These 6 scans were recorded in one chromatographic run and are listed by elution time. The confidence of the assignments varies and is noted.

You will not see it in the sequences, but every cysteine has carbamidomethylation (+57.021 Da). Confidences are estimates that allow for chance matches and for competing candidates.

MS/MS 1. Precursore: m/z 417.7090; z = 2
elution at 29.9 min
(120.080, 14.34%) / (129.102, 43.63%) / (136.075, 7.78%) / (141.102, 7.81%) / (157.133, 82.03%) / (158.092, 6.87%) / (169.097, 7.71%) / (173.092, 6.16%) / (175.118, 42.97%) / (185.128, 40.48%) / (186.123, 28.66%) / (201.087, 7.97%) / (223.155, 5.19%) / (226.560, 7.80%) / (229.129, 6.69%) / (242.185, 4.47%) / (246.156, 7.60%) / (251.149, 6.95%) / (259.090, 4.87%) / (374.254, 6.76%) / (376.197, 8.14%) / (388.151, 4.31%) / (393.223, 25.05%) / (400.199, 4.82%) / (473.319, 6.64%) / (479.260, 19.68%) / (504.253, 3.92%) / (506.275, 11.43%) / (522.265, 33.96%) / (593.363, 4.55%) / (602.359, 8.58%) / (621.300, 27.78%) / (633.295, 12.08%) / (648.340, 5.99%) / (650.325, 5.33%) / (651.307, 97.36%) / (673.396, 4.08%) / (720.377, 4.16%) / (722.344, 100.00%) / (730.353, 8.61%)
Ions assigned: 158.092 y1-NH3 | 175.118 y1 | 186.123 a2 | 506.275 y4 | 621.300 y5 | 720.377 y6
Rank 1: NVDSMIR, 80%
Observed mass: 833.403 Da

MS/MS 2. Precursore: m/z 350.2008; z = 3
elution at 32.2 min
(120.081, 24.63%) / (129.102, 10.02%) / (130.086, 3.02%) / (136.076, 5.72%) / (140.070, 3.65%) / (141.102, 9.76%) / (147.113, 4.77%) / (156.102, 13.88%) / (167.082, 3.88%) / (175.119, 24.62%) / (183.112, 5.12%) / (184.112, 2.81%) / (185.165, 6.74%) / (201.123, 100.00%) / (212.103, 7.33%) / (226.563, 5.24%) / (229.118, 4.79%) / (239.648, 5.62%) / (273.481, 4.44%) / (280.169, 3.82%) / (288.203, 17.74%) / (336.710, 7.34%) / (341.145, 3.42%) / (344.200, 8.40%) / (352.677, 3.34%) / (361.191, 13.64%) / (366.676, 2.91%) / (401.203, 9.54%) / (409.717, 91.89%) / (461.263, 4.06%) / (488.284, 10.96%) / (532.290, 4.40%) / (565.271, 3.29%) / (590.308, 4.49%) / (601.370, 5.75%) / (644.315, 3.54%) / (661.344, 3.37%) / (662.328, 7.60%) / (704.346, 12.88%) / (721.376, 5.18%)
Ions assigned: 120.081 Imm-F | 175.119 y1 | 212.103 b2-H2O | 280.169 y4++ | 288.203 y2 | 336.710 y5++ | 344.200 prec-H2O+++
Rank 1: QTFIRDIR, 75%
Observed mass: 1047.581 Da

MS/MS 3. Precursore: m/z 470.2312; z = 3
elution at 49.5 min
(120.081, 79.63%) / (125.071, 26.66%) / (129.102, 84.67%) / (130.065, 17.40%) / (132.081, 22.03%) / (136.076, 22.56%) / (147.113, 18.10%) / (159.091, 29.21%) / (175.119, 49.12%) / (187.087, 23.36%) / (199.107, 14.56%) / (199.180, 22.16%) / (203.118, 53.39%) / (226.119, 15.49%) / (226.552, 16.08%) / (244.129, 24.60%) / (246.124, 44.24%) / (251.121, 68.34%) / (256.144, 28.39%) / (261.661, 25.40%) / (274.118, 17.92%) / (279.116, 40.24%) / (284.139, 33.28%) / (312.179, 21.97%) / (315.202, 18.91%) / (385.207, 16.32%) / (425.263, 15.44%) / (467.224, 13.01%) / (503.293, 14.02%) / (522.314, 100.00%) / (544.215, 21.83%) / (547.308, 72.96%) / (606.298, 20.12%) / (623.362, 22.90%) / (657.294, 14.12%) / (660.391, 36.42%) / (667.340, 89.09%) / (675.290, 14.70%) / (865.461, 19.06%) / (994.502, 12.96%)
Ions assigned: nothing assigned
Rank 1: none found
Observed mass: 1407.672 Da

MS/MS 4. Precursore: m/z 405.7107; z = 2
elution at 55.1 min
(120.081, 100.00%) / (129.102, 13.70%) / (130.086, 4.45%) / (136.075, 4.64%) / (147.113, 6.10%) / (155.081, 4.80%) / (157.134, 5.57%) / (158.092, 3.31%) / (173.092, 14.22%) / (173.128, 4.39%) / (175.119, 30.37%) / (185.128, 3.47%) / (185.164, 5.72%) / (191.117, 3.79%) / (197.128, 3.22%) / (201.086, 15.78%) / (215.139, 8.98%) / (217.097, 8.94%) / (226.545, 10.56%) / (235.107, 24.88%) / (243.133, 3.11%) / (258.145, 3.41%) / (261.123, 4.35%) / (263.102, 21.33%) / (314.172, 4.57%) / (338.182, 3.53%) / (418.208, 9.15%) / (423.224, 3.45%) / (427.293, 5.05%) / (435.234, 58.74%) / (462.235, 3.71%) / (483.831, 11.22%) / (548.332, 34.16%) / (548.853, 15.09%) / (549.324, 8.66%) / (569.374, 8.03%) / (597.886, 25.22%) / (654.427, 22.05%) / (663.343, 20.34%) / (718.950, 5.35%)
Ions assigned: nothing assigned
Rank 1: not identified
Observed mass: 809.407 Da

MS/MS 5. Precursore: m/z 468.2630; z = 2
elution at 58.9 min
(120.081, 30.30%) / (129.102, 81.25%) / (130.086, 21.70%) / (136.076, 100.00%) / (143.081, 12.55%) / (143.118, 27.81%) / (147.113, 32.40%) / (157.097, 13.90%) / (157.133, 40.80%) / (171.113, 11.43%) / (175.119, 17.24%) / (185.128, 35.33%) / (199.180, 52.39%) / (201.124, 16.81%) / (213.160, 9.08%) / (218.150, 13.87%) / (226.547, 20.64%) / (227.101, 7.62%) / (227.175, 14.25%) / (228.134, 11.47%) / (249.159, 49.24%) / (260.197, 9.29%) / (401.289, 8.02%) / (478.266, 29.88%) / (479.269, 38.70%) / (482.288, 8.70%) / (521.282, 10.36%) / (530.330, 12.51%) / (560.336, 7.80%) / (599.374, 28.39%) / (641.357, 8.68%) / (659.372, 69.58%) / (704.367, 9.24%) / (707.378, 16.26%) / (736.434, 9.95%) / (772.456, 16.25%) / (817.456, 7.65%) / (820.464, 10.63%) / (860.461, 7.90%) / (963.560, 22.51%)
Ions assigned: 136.076 Imm-Y | 175.119 y1 | 249.159 a2 | 401.289 y3 | 530.330 y4 | 641.357 y5-H2O | 659.372 y5 | 772.456 y6
Rank 1: YIEELLR, 95%
Calculated monoisotopic mass: 934.5124 Da
From protein: HD-GYP domain-containing protein (Ferpe_0945, H9UC12)
Residues: 75-81
Observed mass: 934.511 Da

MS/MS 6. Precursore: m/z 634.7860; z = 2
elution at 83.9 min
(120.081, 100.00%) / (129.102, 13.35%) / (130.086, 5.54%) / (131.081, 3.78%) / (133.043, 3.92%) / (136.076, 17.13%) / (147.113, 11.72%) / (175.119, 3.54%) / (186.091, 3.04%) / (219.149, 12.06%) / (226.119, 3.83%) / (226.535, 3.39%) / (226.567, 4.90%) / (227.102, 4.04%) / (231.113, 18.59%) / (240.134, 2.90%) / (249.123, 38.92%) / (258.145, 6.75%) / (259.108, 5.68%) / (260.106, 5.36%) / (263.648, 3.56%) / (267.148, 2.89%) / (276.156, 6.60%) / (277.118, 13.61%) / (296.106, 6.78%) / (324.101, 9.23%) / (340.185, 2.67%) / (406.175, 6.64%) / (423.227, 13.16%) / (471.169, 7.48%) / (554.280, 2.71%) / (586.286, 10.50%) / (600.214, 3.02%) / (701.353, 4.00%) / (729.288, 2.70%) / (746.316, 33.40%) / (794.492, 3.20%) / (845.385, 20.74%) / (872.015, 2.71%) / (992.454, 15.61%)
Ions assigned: 120.081 Imm-F | 129.102 y1-H2O | 130.086 y1-NH3 | 133.043 Imm-C(cam) | 136.076 Imm-Y | 147.113 y1 | 249.123 a2 | 258.145 y2-H2O | 259.108 b2-H2O | 260.106 internal VC | 276.156 y2 | 277.118 b2 | 296.106 internal CY-CO | 324.101 internal CY | 406.175 b3-H2O | 423.227 y3 | 471.169 internal CYF | 586.286 y4 | 600.214 internal CYFE | 729.288 y5-NH3 | 746.316 y5 | 845.385 y6 | 992.454 y7
Rank 1: EFFVCYFEK, 99%
Calculated monoisotopic mass: 1267.5583 Da
From protein: TIGR00153 family protein (Ferpe_1754, H9UE64)
Residues: 32-40
Observed mass: 1267.557 Da

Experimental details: The biological source of the sample is Fervidobacterium pennivorans DSM 9078. Conditions of this sample: strain: DSM 9078; genome: CP003260. Digestion enzyme: trypsin. Acquisition instrument: Orbitrap Exploris 480.